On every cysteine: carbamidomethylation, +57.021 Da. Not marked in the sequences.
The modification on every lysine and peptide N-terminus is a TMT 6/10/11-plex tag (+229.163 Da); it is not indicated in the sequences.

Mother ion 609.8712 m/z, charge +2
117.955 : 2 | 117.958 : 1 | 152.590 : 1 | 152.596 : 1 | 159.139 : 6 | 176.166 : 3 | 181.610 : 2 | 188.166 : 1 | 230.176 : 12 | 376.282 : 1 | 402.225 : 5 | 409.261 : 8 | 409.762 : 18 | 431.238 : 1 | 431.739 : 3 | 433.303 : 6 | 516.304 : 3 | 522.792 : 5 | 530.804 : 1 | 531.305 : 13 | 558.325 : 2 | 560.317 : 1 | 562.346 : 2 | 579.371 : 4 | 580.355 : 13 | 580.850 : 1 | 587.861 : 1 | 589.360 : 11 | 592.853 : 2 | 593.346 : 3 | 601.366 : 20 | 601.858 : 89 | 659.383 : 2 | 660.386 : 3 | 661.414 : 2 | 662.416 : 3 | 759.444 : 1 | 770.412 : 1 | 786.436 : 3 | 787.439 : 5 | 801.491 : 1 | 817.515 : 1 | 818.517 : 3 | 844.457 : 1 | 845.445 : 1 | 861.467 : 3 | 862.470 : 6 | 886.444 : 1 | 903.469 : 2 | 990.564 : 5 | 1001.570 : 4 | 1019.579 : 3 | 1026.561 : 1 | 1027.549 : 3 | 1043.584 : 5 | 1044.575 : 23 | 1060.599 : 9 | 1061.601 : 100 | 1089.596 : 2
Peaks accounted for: y1 = 376.28, b2 = 402.23, y5 2+ = 409.26, y2 = 433.30, b3 = 558.33, y3 = 562.35, precursor-NH3 2+ = 601.37, y4 = 661.41, b5 = 786.44, y5 = 817.52
Putative peptide: GDRVEGK (confidence 90%)
Chemical formula: C46[13C]8H93N13[15N]2O16; Calculated mass: 1217.7134 Da; Error: +11.9 ppm; Intensity explained: 12%; Bond coverage: 5 of 6; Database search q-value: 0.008; Precursor neutral mass: 1217.728 Da

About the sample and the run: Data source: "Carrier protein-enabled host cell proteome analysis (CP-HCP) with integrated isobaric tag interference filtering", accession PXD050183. Taxon: Escherichia coli. Sample details: strain: DH5-alpha; material: cell lysate digest; medium: LB broth. Proteolysis was carried out with trypsin. Mass spectrometer: Orbitrap Fusion. Fragmentation method: HCD.